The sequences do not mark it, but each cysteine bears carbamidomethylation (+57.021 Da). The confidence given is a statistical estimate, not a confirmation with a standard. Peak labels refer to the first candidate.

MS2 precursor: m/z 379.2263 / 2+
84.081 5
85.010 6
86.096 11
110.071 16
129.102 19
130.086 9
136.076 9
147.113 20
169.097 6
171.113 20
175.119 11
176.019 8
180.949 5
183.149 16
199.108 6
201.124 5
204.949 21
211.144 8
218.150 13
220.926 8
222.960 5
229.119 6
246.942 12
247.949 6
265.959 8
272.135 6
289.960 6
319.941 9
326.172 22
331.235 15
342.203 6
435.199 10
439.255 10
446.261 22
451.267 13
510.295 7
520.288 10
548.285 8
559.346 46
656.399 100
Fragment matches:
m/z 84.08: imm(K-NH3)
m/z 86.10: imm(L/I)
m/z 129.10: y1-H2O
m/z 130.09: y1-NH3
m/z 147.11: y1
m/z 171.11: a2
m/z 183.15: int PL-CO
m/z 199.11: b2
m/z 201.12: y2-NH3
m/z 211.14: int PL
m/z 218.15: y2
m/z 229.12: int LD
m/z 326.17: int PLD
m/z 331.24: y3
m/z 342.20: int LDL
m/z 439.26: int PLDL
m/z 446.26: y4
m/z 510.30: int PLDLA
m/z 559.35: y5
m/z 656.40: y6
Peptide candidates:
1. TPLDLAK	almost certain, 99%
Modifications: none; Monoisotopic mass: 756.4382 Da; Precursor error: -0.1 ppm; Share of listed intensity explained: 67%; Bonds covered: 6 of 6; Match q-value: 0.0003; Measured neutral mass: 756.438 Da; Residues whose order the peaks leave open: none

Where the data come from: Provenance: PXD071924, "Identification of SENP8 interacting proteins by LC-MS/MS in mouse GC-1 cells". The biological source of the sample is Mus musculus. Sample conditions: strain: GC-1 spermatogonial cell line; material: cell lysate; genotype: Flag-SENP8 overexpression; extract: anti-Flag immunoprecipitation, in-gel digest. Digestion: trypsin. These spectra were measured on Orbitrap Fusion Lumos. Charge deconvolution was applied to those fragments whose charge was readable.